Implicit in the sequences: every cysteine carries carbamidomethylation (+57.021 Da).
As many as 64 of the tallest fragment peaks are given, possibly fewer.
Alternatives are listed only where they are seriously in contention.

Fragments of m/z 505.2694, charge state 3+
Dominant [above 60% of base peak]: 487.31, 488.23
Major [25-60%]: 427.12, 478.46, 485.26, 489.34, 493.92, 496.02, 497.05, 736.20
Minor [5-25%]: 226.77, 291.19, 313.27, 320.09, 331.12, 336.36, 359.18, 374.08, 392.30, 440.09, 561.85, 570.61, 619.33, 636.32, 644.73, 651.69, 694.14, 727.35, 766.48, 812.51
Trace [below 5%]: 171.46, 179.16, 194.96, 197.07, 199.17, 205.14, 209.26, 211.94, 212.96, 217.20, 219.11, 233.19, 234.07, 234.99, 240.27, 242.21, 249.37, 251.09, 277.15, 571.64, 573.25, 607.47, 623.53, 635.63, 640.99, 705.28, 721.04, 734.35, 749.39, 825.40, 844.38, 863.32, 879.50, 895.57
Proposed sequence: no reliable match
Precursor neutral mass: 1512.786 Da

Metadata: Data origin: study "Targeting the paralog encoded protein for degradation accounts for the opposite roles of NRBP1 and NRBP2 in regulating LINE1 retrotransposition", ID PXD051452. The sample analysed here came from Homo sapiens. Sample conditions: strain: MCF-7; material: cells; extract: immunoprecipitate, in-gel trypsin digest. Peptides were generated by digestion with trypsin. Fragment tolerance: 0.5 m/z.